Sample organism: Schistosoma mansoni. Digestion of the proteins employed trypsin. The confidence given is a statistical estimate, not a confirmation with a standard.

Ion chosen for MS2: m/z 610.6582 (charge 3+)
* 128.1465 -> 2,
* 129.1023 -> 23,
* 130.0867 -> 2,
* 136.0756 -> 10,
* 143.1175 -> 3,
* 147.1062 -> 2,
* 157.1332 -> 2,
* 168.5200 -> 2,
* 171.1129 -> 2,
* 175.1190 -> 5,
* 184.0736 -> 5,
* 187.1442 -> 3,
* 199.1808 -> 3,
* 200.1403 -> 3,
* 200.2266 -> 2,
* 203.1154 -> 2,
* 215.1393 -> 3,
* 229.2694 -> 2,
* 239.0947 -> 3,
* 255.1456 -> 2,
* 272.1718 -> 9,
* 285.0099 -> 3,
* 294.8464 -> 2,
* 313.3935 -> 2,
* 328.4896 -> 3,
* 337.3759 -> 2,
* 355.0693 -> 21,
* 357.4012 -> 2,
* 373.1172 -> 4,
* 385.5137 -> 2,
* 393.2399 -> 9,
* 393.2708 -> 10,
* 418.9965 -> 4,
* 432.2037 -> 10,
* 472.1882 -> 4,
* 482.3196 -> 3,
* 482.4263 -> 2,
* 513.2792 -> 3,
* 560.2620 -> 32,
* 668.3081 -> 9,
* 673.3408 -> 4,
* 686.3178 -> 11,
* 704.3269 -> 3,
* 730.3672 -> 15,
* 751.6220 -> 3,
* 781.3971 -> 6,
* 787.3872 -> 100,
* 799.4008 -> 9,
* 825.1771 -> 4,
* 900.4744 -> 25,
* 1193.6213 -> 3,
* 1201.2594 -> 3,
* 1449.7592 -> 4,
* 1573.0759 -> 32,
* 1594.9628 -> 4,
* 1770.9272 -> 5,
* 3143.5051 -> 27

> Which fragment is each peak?
- 787.3872: y7
- 560.2620: y4
- 900.4744: y8
- 730.3672: y6
- 686.3178: b6-H2O
- 432.2037: y3
- 799.4008: b7-H2O
- 272.1718: y2
- 175.1190: y1
- 373.1172: b3-H2O
- 472.1882: b4-H2O
- 673.3408: y5
- 704.3269: b6
- 215.1393: internal IT
- 143.1175: internal LG-CO
- 187.1442: internal IT-CO
- 171.1129: internal LG
- 255.1456: y2-NH3

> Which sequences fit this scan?
ETC[+57.0215]VITLLLGGIQC[+57.0215]PR
ID confidence: almost certain, 99%